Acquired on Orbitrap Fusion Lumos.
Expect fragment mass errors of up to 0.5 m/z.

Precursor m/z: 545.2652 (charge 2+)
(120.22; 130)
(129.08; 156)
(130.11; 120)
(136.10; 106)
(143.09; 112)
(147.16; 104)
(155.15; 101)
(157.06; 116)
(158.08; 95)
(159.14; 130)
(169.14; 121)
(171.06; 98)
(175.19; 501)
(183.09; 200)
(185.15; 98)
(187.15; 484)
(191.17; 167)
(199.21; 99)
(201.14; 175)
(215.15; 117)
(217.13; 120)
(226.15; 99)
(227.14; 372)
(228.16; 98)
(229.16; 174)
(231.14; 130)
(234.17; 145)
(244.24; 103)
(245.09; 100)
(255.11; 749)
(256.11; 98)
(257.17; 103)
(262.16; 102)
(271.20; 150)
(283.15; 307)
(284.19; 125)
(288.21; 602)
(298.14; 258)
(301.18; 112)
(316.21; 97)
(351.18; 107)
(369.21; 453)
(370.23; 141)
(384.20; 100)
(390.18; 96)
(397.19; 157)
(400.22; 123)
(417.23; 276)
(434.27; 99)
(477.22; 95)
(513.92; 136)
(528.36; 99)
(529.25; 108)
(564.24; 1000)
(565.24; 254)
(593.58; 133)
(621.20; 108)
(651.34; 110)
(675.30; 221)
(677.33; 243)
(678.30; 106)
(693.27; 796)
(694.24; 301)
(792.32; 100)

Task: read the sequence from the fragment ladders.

Taking the precursor at m/z 545.2652 with its charge of 2+, we get a neutral mass of 1088.516 Da.

y ladder, starting at 19.018 for water plus a proton, read from the C-terminus:
y1 175.19: +156.17 = R
y2 288.21: +113.02 = L/I
y3 417.23: +129.02 = E
y4 564.24: +147.01 = F
y5 693.27: +129.03 = E
y6 792.32: +99.05 = V
From the last y ion up to MH+: 297.20 = an unassigned stretch

b-ion ladder, read starting at the N-terminus, from a single proton (1.007):
b ion 183.09: +182.08 = an unassigned stretch
b ion 298.14: +115.05 = D
b ion 397.19: +99.05 = V

What the steps support is [182.08]DVEFELR; they leave the rest open. Each L may be isoleucine.

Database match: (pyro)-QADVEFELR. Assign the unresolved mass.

Gap 182.08 -> (pyro)-QA (182.069)
Calculated mass 1088.514 Da; observed 1088.516 Da.

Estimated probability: 0.99
Explained peaks: {"175.19": "y1", "288.21": "y2", "417.23": "y3", "564.24": "y4", "283.15": "y4^2", "693.27": "y5", "792.32": "y6", "183.09": "b2", "298.14": "b3", "397.19": "b4", "271.20": "y2-NH3", "400.22": "y3-NH3", "155.15": "a2", "120.22": "F immonium", "565.24": "y4 M+1", "694.24": "y5 M+1"}